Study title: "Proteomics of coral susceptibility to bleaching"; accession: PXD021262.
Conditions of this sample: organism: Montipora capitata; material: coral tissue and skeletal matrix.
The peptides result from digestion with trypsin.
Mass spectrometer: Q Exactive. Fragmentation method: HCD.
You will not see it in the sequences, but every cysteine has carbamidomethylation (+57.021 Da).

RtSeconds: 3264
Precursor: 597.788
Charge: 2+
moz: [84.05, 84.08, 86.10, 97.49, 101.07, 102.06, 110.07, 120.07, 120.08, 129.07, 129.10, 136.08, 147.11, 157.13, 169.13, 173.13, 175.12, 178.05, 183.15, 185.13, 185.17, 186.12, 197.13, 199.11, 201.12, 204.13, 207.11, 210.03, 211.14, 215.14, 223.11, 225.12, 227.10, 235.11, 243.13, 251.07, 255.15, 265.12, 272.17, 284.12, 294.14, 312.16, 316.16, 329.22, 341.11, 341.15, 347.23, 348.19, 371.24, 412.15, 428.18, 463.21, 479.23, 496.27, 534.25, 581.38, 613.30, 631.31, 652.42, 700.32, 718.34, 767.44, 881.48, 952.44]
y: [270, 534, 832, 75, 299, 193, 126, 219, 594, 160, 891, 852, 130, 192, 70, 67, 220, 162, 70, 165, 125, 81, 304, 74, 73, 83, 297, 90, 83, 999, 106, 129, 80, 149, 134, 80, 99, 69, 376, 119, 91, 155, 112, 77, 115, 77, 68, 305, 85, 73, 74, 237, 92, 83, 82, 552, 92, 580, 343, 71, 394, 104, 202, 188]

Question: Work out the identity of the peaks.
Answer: y1 147.11, y2 204.13, y4 348.19, y5 463.21, y6 534.25, y7 631.31, y7++ 316.16, y8 718.34, y10 952.44, b2 243.13, y1-H2O 129.10, y2-H2O 186.12, y7-H2O 613.30, y8-H2O 700.32, b2-H2O 225.12, b3-H2O 312.16, a1 102.06, a2 215.14, int(PAD) 284.12, int(PADG) 341.15, int(PADGS) 428.18, Imm-E-H2O 84.05, Imm-K-NH3 84.08, Imm-L/I 86.10, Imm-F 120.08

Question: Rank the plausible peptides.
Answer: EISFSPADGSGK
Confidence in the match: secure, 99%

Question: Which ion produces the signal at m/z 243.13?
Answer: m/z: 243.13 | Ion: b2 | Description: the first 2 residues (EI), charge 1+

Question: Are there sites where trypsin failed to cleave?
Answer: The peptide contains none.

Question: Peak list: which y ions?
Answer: y1, y2, y4, y5, y6, y7, y8 and y10.